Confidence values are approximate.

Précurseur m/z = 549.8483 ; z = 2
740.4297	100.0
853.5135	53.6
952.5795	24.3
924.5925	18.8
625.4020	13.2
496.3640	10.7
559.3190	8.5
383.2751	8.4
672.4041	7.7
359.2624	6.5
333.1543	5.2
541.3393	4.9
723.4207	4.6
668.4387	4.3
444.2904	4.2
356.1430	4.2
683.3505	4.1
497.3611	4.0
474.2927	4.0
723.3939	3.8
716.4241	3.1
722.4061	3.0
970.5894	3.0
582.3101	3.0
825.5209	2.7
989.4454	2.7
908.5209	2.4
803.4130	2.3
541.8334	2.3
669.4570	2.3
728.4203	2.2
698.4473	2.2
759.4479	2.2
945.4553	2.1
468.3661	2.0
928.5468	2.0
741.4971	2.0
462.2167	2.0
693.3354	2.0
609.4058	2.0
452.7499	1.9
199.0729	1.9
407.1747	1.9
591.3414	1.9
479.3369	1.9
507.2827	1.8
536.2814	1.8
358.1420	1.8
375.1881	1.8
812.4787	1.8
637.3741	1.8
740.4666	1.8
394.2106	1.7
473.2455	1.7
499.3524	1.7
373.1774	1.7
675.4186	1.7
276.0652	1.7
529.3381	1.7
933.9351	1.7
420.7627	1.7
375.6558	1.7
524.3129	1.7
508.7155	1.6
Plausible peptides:
  RLLLEDLVK: secure
Modified residues: none; Formula: C50H91N13O14; Calculated monoisotopic mass: 1097.6808 Da; Matched intensity: 67%; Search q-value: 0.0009; From protein: Acetyl-CoA carboxylase 1 (ACACA, Q13085); Protein positions: 2221-2229; Organism: Homo sapiens; Precursor neutral mass: 1097.682 Da; Stretches of unproven order: R1-L3
Assignments: 359.2624 -> y_3; 474.2927 -> y_4; 716.4241 -> y_6; 383.2751 -> b_3; 496.3640 -> b_4; 625.4020 -> b_5; 740.4297 -> b_6; 853.5135 -> b_7; 952.5795 -> b_8; 812.4787 -> y_7-NH3; 479.3369 -> b_4-NH3; 723.3939 -> b_6-NH3; 468.3661 -> a_4; 825.5209 -> a_7; 924.5925 -> a_8; 541.3393 -> parent-NH3++

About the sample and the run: Sampled organism(s): Homo sapiens. The sample: strain: FreeStyle 293-F; material: cells; treatment: glucagon (1-29); dose: 1 µM; time: 10 min. Digestion: trypsin.